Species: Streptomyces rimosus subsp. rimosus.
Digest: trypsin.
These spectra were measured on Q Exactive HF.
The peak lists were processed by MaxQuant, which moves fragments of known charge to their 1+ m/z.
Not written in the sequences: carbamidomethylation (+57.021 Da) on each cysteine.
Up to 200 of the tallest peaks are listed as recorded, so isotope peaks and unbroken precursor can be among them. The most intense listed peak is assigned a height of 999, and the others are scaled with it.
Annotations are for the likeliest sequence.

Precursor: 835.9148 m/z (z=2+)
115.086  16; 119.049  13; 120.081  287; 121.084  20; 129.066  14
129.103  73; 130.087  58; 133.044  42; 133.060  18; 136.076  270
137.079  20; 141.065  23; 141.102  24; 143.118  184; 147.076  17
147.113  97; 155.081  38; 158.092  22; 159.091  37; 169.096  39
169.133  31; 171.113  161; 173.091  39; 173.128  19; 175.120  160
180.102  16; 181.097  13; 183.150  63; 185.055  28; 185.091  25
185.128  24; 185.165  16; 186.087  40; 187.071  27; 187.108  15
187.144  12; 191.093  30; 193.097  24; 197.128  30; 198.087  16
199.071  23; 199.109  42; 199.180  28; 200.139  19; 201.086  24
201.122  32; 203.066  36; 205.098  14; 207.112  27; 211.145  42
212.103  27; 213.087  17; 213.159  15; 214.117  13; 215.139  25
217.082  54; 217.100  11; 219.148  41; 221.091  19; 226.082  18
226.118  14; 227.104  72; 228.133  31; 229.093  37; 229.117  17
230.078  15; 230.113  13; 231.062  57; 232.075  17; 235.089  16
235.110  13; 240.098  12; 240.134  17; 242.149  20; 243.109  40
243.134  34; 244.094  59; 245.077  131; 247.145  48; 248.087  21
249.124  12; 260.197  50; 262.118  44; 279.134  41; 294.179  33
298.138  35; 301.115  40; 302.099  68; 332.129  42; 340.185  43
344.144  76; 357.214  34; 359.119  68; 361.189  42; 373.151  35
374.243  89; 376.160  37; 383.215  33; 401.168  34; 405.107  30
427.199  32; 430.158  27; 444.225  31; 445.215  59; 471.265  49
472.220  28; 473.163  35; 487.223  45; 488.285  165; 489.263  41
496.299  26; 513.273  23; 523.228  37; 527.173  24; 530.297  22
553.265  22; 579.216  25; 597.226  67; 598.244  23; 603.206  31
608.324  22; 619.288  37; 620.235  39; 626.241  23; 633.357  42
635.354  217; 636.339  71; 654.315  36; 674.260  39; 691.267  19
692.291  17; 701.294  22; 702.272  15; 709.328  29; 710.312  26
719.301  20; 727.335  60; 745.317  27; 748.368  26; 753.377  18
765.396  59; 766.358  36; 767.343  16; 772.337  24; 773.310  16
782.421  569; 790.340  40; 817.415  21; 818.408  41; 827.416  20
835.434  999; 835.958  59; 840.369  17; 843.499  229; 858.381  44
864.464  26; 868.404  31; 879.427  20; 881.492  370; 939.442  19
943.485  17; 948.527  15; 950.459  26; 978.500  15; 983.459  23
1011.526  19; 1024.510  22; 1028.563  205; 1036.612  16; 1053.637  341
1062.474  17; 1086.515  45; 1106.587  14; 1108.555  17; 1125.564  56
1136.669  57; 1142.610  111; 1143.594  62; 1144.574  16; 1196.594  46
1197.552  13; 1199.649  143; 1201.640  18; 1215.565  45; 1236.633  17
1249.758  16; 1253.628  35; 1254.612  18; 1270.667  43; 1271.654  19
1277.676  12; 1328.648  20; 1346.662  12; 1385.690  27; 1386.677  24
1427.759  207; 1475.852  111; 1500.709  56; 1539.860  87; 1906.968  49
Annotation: 147.113 (y1); 260.197 (y2); 374.243 (y3); 488.285 (y4); 635.354 (y5); 782.421 (y6); 881.492 (y7); 1028.563 (y8); 1142.610 (y9); 1270.667 (y10); 1385.690 (y11); 1500.709 (y12); 171.113 (b2); 401.168 (b4); 790.340 (b7); 129.103 (y1-H2O); 130.087 (y1-NH3); 357.214 (y3-NH3); 765.396 (y6-NH3); 864.464 (y7-NH3); 1011.526 (y8-NH3); 1125.564 (y9-NH3); 1253.628 (y10-NH3); 626.241 (b6-NH3); 772.337 (b7-H2O); 773.310 (b7-NH3); 143.118 (a2); 302.099 (int AN[+0.9840]D); 359.119 (int N[+0.9840]DQ); 361.189 (int NFV); 376.160 (int FNN); 430.158 (int AN[+0.9840]DQ); 473.163 (int N[+0.9840]DQN); 523.228 (int FFNN); 120.081 (imm(F)); 121.084 (imm(F) M+1)
Possible sequences:
#1 VAN[+0.9840]DQNFVFFNNLK	0.98
Modified residues: deamidation on N3 | Precursor mass error: +3.0 ppm | Intensity explained: 33% | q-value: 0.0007 | Source protein: General stress protein 16U (yceD8, A0ABY3Z8F8) | Protein positions: 54-67 | Neutral mass: 1669.815 Da | Residues whose order the peaks leave open: V1-A2